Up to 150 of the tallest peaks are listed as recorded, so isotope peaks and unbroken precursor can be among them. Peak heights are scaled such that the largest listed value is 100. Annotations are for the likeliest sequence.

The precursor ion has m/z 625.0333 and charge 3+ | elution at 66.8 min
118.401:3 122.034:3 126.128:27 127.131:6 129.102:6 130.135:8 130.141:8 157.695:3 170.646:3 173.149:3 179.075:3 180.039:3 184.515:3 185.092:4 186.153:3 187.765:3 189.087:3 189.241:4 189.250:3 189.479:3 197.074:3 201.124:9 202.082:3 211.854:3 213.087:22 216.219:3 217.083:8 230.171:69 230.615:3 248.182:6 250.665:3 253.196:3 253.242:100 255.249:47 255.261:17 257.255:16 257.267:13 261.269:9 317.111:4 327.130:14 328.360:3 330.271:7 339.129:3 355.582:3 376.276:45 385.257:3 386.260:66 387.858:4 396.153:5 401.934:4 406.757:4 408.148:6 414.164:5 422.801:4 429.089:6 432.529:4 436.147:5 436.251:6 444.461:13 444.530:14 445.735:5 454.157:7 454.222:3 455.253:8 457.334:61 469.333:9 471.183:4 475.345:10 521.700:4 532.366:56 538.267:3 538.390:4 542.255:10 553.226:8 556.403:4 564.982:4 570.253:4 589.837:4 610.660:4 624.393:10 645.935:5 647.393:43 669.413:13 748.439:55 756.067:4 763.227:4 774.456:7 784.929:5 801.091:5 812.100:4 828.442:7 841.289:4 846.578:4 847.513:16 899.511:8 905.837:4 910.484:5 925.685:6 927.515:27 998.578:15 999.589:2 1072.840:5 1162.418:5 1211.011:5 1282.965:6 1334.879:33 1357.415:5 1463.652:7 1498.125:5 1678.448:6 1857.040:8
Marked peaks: 376.276 y1 | 475.345 y2 | 532.366 y3 | 647.393 y4 | 748.439 y5 | 847.513 y6 | 457.334 b2 | 669.413 b4 | 927.515 b7 | 910.484 b7-NH3 | 455.253 b7-H2O(2+) | 899.511 a7 | 317.111 int(DNS) | 327.130 int(PDN) | 414.164 int(PDNS) | 471.183 int(PDNSG) | 570.253 int(PDNSGV) | 230.171 cleaved tag | 126.128 tag reporter | 127.131 tag reporter | 130.135 tag reporter | 130.141 tag reporter
Top hit: VK(tmt)PDNSGVVTDGVK(tmt) (confidence 0.99)
PTMs: a TMT 6/10/11-plex tag on K2 and a TMT 6/10/11-plex tag on K14
Mass error: +3.1 ppm
Cleavages seen: 9 of 13
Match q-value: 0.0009
Residues the ladder does not order: V1-K2, P3-D4, N5-G7

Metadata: The sample originates from Cyprinodon variegatus. The sample: run type: fraction series; material: liver; sex: male; TMT mix: 5 ethinyl estradiol 100 ng/L pools and 5 solvent control (DMSO) pools; time: 7 days exposure. The proteins underwent trypsin digestion. Source instrument: LTQ Orbitrap Elite.